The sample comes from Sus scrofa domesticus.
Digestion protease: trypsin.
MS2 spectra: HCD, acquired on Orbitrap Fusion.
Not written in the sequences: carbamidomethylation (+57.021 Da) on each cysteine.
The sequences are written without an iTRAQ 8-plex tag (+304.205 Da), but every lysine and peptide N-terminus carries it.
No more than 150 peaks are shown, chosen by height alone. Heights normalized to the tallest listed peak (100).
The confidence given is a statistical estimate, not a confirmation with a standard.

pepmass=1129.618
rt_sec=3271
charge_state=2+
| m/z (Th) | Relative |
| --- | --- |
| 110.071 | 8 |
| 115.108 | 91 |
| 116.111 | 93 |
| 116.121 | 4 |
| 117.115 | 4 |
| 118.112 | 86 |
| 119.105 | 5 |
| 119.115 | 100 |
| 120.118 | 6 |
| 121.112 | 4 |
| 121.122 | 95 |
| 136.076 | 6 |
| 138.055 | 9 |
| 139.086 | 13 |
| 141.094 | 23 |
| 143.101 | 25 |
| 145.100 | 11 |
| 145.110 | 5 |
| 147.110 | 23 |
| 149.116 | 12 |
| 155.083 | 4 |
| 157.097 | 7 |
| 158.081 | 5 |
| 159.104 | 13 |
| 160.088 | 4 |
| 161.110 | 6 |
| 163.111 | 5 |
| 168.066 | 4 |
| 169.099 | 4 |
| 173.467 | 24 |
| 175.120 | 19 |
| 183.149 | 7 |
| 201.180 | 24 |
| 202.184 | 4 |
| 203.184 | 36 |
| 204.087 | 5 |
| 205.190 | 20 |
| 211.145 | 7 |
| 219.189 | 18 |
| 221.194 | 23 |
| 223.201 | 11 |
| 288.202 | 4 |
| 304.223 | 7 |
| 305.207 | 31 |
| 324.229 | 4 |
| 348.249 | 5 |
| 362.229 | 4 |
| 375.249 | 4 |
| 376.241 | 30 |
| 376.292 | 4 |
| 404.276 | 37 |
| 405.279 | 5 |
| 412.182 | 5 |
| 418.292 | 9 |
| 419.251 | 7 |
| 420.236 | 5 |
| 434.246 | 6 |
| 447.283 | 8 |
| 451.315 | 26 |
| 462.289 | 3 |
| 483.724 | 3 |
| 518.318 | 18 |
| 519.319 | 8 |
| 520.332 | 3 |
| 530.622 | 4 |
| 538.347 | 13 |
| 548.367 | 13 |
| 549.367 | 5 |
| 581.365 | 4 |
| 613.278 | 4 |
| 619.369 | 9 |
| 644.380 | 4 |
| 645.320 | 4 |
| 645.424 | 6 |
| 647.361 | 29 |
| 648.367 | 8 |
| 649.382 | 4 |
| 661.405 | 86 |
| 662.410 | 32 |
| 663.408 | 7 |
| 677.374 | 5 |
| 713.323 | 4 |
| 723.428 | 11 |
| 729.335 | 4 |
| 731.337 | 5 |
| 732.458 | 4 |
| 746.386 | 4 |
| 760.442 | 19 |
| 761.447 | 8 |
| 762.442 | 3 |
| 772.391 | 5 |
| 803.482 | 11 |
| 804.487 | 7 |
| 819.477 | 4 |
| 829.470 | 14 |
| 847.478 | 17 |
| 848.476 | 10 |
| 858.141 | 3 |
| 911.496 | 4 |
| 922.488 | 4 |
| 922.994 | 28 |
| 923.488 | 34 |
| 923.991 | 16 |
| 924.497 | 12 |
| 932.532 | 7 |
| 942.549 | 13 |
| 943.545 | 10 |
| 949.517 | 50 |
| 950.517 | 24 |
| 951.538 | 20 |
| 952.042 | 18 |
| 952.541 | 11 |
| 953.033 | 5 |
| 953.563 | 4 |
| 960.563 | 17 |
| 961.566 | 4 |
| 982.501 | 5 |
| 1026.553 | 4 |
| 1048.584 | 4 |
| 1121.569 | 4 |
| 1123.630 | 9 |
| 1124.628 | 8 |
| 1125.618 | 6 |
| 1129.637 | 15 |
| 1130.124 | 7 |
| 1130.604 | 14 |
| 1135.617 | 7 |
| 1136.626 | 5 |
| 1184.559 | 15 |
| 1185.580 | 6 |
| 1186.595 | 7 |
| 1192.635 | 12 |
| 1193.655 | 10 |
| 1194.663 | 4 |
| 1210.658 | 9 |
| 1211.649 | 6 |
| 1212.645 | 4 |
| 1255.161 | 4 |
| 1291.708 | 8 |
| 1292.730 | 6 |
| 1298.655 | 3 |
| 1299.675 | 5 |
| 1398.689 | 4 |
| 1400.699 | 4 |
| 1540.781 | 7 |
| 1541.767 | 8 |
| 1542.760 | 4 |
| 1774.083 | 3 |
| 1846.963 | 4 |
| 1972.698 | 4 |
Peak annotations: {"451.315": "y1+", "538.347": "y2+", "723.428": "y4+", "949.517": "y6+", "1048.584": "y7+", "1135.617": "y8+", "1298.655": "y9+", "404.276": "b1+", "518.318": "b2+", "647.361": "b3+", "760.442": "b4+", "847.478": "b5+", "960.563": "b6+", "1123.630": "b7+", "1210.658": "b8+", "520.332": "y2-H2O+", "649.382": "y3-NH3+", "829.470": "b5-H2O+", "942.549": "b6-H2O+", "1192.635": "b8-H2O+", "1291.708": "b9-H2O+", "619.369": "a3+", "819.477": "a5+", "412.182": "internal PEGQ", "136.076": "immonium Y", "115.108": "reporter", "116.111": "reporter", "116.121": "reporter", "117.115": "reporter", "118.112": "reporter", "119.105": "reporter", "119.115": "reporter", "120.118": "reporter", "121.112": "reporter", "121.122": "reporter", "405.279": "b1+ iso1", "519.319": "b2+ iso1", "648.367": "b3+ iso1", "761.447": "b4+ iso1", "848.476": "b5+ iso1", "943.545": "b6-H2O+ iso1", "950.517": "y6+ iso1", "961.566": "b6+ iso1", "1124.628": "b7+ iso1", "1136.626": "y8+ iso1"}
Shortlist:
1) VNELSLYSVPEGQSK - near certain
PTMs: only the fixed ones
Share of listed intensity explained: 47%
Protein: MICOS complex subunit (APOO, A0A8D1MC70)
Position in protein: 37-51
Species: Sus scrofa
Neutral mass: 2257.221 Da